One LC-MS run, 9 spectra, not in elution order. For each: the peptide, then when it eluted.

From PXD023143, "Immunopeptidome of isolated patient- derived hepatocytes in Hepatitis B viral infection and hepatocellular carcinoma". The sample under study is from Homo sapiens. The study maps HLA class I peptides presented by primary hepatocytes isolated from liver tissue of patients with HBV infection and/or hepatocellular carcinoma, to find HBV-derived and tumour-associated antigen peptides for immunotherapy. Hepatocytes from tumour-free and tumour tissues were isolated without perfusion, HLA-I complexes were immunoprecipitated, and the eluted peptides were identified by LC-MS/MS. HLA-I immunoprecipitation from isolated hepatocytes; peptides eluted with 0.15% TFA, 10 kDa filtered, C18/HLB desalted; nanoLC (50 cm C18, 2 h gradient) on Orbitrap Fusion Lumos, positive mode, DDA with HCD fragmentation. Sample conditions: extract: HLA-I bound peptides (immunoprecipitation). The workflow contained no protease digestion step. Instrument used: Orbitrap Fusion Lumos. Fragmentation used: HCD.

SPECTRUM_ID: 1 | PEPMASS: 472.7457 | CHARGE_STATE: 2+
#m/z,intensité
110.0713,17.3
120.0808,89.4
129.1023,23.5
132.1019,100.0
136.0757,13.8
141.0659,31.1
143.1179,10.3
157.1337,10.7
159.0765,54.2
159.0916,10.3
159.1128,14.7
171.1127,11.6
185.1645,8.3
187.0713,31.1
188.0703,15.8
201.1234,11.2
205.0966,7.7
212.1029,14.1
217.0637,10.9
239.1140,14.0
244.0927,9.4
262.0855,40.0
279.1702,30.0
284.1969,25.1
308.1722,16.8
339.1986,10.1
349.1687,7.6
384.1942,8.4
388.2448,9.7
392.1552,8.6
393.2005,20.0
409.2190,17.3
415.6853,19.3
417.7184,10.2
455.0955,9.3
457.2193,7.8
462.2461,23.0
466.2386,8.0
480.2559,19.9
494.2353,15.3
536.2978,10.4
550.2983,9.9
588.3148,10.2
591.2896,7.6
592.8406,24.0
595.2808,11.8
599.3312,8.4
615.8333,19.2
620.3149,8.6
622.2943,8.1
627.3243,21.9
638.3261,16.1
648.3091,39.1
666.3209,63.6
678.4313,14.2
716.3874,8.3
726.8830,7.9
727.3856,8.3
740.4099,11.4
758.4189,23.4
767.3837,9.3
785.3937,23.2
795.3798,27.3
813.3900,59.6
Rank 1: GEGIHTAFL (confidence 99%)
Identified fragments: 132.1019 y1 | 279.1702 y2 | 588.3148 y5 | 758.4189 y7 | 187.0713 b2 | 244.0927 b3 | 494.2353 b5 | 595.2808 b6 | 666.3209 b7 | 813.3900 b8 | 740.4099 y7-H2O | 648.3091 b7-H2O | 795.3798 b8-H2O | 159.0765 a2 | 466.2386 a5 | 638.3261 a7 | 785.3937 a8 | 143.1179 internal-GI-CO | 171.1127 internal-GI | 239.1140 internal-HT | 308.1722 internal-GIH | 409.2190 internal-GIHT | 457.2193 internal-HTAF | 110.0713 immonium H | 120.0808 immonium F
RT: 61.7 min

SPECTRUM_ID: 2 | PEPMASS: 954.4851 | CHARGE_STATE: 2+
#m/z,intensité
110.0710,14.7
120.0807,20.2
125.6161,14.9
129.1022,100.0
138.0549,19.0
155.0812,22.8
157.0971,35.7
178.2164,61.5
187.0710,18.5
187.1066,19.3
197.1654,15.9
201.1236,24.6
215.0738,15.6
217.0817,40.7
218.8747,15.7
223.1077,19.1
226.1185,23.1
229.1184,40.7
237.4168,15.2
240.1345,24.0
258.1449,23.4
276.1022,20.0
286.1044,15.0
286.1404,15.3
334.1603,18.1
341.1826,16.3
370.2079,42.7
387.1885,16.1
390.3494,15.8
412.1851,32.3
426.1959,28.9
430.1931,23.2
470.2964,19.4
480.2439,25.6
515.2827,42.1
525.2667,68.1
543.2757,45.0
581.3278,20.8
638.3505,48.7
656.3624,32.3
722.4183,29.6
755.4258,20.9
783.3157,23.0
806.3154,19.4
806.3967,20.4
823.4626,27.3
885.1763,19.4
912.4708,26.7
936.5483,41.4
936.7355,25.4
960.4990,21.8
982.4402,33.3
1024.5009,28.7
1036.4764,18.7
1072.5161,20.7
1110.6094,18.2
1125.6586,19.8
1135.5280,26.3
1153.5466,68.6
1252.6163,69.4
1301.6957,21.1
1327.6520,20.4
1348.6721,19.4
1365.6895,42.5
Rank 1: GVEGSLIVEKIM(ox)QSSSEV (confidence 99%)
Identified fragments: 334.1603 y3 | 783.3157 y7 | 1024.5009 y9 | 1153.5466 y10 | 1252.6163 y11 | 1365.6895 y12 | 157.0971 b2 | 286.1404 b3 | 430.1931 b5 | 543.2757 b6 | 656.3624 b7 | 755.4258 b8 | 1125.6586 b11 | 229.1184 y2-H2O | 960.4990 y9-CH4SO | 1135.5280 y10-H2O | 1301.6957 y12-CH4SO | 1348.6721 y12-NH3 | 412.1851 b5-H2O | 525.2667 b6-H2O | 638.3505 b7-H2O | 129.1022 a2 | 258.1449 a3 | 515.2827 a6 | 187.0710 internal-EG | 201.1236 internal-SL | 217.0817 internal-SE | 276.1022 internal-M(ox)Q | 387.1885 internal-EGSL | 470.2964 internal-IVEK
RT: 73.0 min

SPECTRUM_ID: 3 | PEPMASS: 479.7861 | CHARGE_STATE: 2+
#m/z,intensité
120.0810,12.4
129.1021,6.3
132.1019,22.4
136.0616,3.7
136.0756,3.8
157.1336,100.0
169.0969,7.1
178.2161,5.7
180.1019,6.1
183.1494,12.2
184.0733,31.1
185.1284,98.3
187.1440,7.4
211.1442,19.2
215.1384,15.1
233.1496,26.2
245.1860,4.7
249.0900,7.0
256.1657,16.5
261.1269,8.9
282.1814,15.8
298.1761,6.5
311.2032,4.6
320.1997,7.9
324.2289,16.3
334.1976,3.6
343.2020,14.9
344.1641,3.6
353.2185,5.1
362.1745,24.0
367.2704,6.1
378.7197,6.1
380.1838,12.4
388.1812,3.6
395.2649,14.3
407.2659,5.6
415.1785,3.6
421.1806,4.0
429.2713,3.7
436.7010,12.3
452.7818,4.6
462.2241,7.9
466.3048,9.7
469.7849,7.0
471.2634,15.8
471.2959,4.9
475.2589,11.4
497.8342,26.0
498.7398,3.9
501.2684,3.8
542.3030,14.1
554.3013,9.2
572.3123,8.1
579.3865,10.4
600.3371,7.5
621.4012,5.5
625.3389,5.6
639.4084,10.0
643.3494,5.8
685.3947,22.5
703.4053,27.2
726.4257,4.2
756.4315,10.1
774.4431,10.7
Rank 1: ALAPLLM(ox)TL (confidence 99%)
Identified fragments: 132.1019 y1 | 233.1496 y2 | 380.1838 y3 | 703.4053 y6 | 774.4431 y7 | 185.1284 b2 | 256.1657 b3 | 353.2185 b4 | 466.3048 b5 | 579.3865 b6 | 726.4257 b7 | 215.1384 y2-H2O | 362.1745 y3-H2O | 429.2713 y4-CH4SO | 475.2589 y4-H2O | 639.4084 y6-CH4SO | 685.3947 y6-H2O | 756.4315 y7-H2O | 157.1336 a2 | 169.0969 internal-AP | 183.1494 internal-PL-CO | 211.1442 internal-PL | 249.0900 internal-M(ox)T | 261.1269 internal-LM(ox) | 282.1814 internal-LAP | 324.2289 internal-PLL | 395.2649 internal-LAPL | 471.2634 internal-PLLM(ox) | 572.3123 internal-PLLM(ox)T
RT: 90.6 min

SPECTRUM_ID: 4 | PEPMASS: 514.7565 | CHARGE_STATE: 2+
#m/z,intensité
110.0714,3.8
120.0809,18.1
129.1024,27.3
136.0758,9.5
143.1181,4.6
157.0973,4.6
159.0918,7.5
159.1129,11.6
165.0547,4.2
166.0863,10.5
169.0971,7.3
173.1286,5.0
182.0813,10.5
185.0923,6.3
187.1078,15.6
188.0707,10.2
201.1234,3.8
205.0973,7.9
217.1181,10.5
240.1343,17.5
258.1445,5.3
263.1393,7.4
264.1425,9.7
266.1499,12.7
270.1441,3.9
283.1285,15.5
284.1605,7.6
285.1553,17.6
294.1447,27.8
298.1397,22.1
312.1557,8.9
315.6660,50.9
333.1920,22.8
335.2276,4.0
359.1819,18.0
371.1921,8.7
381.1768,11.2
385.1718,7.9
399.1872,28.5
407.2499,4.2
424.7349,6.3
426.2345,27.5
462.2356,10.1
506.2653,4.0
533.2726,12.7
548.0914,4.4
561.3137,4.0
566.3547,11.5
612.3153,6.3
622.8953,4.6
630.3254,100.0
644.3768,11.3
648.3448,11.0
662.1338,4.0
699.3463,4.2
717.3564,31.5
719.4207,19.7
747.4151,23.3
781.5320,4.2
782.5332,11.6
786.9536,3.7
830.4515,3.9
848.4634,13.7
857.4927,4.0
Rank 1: (pyro)-QTVSPAEKW (confidence 99%)
Identified fragments: 205.0973 y1 | 333.1920 y2 | 462.2356 y3 | 533.2726 y4 | 630.3254 y5 | 315.6660 y5^2+ | 717.3564 y6 | 359.1819 y6^2+ | 312.1557 b3 | 399.1872 b4 | 612.3153 y5-H2O | 699.3463 y6-H2O | 294.1447 b3-H2O | 381.1768 b4-H2O | 185.0923 a2 | 284.1605 a3 | 371.1921 a4 | 159.1129 internal-VS-CO | 169.0971 internal-PA | 173.1286 internal-TV-CO | 187.1078 internal-VS | 201.1234 internal-TV | 240.1343 internal-EK-H2O | 258.1445 internal-EK | 298.1397 internal-PAE | 385.1718 internal-SPAE | 426.2345 internal-PAEK | 159.0918 immonium W
RT: 59.3 min

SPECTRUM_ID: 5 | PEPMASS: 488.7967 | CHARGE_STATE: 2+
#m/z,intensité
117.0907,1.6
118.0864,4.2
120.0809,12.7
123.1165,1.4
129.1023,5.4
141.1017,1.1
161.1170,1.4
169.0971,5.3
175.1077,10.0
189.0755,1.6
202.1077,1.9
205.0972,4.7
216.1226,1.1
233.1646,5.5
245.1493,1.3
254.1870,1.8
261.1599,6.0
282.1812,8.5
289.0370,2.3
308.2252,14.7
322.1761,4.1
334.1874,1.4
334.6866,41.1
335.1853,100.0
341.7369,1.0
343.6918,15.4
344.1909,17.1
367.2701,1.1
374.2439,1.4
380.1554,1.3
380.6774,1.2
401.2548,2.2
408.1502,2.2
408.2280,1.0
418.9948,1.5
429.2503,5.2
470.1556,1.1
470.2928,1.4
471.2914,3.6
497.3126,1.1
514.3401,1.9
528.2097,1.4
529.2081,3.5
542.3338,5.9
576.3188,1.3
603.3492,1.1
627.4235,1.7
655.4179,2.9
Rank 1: FLLPAIFGV (confidence 99%)
Identified fragments: 118.0864 y1 | 175.1077 y2 | 322.1761 y3 | 603.3492 y6 | 261.1599 b2 | 374.2439 b3 | 471.2914 b4 | 542.3338 b5 | 655.4179 b6 | 233.1646 a2 | 514.3401 a5 | 627.4235 a6 | 120.0809 immonium F
RT: 113.1 min

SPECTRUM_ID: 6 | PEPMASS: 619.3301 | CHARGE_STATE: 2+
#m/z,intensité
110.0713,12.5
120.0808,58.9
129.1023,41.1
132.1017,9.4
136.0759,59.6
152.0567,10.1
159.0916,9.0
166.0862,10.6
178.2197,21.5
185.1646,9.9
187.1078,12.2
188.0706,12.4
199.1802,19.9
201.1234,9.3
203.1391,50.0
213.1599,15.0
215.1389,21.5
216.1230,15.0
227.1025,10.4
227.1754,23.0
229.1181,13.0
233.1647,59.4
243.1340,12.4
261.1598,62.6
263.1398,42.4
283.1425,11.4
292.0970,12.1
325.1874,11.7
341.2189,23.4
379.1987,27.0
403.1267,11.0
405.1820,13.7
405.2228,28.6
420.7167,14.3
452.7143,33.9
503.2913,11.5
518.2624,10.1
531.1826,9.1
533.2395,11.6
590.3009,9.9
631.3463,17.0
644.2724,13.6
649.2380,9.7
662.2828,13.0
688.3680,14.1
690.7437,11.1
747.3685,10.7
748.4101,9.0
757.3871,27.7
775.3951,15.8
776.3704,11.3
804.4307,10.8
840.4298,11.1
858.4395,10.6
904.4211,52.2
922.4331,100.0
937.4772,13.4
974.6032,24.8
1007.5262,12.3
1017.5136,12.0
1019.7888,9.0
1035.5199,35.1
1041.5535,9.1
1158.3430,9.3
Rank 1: FLLEQGSM(ox)ILA (confidence 99%)
Identified fragments: 203.1391 y2 | 261.1598 b2 | 503.2913 b4 | 631.3463 b5 | 688.3680 b6 | 775.3951 b7 | 922.4331 b8 | 1035.5199 b9 | 757.3871 b7-H2O | 858.4395 b8-CH4SO | 904.4211 b8-H2O | 1017.5136 b9-H2O | 233.1647 a2 | 1007.5262 a9 | 292.0970 internal-GSM(ox) | 405.1820 internal-GSM(ox)I | 120.0808 immonium F
RT: 82.9 min

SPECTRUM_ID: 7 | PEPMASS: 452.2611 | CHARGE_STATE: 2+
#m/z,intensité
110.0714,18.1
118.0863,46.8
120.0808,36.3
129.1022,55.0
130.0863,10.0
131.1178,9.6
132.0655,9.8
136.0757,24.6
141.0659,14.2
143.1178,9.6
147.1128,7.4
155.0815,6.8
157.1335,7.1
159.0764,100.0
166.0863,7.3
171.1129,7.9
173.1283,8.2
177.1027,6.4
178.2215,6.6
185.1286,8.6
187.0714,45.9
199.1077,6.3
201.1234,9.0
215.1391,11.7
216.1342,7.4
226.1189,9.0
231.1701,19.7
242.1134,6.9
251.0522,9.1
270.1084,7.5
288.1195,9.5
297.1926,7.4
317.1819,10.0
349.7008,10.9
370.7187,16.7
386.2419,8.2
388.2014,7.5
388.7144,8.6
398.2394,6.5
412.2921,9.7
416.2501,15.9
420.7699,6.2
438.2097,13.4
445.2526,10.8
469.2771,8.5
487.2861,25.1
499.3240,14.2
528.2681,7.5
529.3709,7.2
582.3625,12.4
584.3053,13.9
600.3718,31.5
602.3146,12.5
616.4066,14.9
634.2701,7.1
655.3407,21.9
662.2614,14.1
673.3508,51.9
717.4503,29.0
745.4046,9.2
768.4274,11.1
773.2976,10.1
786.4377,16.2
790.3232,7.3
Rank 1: DATSKVALV (confidence 99%)
Identified fragments: 118.0863 y1 | 231.1701 y2 | 529.3709 y5 | 616.4066 y6 | 717.4503 y7 | 187.0714 b2 | 288.1195 b3 | 602.3146 b6 | 673.3508 b7 | 786.4377 b8 | 270.1084 b3-H2O | 584.3053 b6-H2O | 655.3407 b7-H2O | 768.4274 b8-H2O | 159.0764 a2 | 143.1178 internal-VA-CO | 157.1335 internal-AL-CO | 171.1129 internal-VA | 185.1286 internal-AL | 216.1342 internal-SK | 317.1819 internal-TSK | 386.2419 internal-SKVA | 412.2921 internal-KVAL | 416.2501 internal-TSKV
RT: 49.5 min

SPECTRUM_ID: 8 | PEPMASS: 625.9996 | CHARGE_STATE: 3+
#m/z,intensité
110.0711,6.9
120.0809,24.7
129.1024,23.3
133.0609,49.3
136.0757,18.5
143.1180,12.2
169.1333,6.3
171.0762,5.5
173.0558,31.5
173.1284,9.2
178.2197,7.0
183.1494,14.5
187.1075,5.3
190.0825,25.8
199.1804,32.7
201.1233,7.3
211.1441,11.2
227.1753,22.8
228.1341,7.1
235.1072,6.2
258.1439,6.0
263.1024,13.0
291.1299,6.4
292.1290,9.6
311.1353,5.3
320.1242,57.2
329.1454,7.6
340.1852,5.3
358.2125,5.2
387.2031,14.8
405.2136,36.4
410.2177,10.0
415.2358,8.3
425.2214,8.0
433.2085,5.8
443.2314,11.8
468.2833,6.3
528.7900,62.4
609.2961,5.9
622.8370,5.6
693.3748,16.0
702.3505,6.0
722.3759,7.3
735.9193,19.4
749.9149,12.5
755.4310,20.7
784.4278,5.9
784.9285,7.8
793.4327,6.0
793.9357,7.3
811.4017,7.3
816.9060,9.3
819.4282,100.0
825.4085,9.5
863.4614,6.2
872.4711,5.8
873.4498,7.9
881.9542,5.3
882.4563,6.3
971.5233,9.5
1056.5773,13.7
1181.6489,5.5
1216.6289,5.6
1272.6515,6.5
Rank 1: ILESDRKEPLFGISTGN (confidence 99%)
Identified fragments: 133.0609 y1 | 190.0825 y2 | 291.1299 y3 | 825.4085 y15^2+ | 881.9542 y16^2+ | 227.1753 b2 | 971.5233 b8 | 1181.6489 b10 | 693.3748 b12^2+ | 749.9149 b13^2+ | 793.4327 b14^2+ | 872.4711 b16^2+ | 173.0558 y2-NH3 | 784.4278 b14-H2O^2+ | 863.4614 b16-H2O^2+ | 199.1804 a2 | 258.1439 internal-GIS | 340.1852 internal-EPL | 358.2125 internal-PLF | 405.2136 internal-FGIS | 415.2358 internal-PLFG | 468.2833 internal-KEPL | 120.0809 immonium F | 784.9285 b14-H2O^2+ isotope | 793.9357 b14^2+ isotope | 882.4563 y16^2+ isotope
RT: 61.8 min

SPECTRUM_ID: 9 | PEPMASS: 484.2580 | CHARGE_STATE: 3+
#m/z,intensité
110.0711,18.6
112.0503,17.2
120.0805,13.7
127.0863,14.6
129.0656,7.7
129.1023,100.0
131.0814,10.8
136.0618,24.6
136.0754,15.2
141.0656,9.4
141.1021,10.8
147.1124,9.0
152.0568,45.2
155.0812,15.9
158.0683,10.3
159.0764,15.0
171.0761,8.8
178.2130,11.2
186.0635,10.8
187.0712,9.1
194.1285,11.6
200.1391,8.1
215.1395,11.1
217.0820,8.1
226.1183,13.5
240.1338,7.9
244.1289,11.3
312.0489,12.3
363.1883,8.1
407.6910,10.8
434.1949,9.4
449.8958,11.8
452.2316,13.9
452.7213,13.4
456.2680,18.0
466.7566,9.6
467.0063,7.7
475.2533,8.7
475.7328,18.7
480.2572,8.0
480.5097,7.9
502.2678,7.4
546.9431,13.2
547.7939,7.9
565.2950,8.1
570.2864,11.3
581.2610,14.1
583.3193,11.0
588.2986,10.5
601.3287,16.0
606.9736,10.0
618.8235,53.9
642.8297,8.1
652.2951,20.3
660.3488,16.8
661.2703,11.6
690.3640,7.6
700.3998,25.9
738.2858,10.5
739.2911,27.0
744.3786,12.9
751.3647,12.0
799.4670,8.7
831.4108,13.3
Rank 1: ASNSKIVVAM(ox)AKES (confidence 99%)
Identified fragments: 363.1883 y3 | 581.2610 y5 | 652.2951 y6 | 751.3647 y7 | 690.3640 y13^2+ | 159.0764 b2 | 601.3287 b6 | 700.3998 b7 | 799.4670 b8 | 217.0820 y2-H2O | 588.2986 y6-CH4SO | 141.0656 b2-H2O | 583.3193 b6-H2O | 131.0814 a2
RT: 29.3 min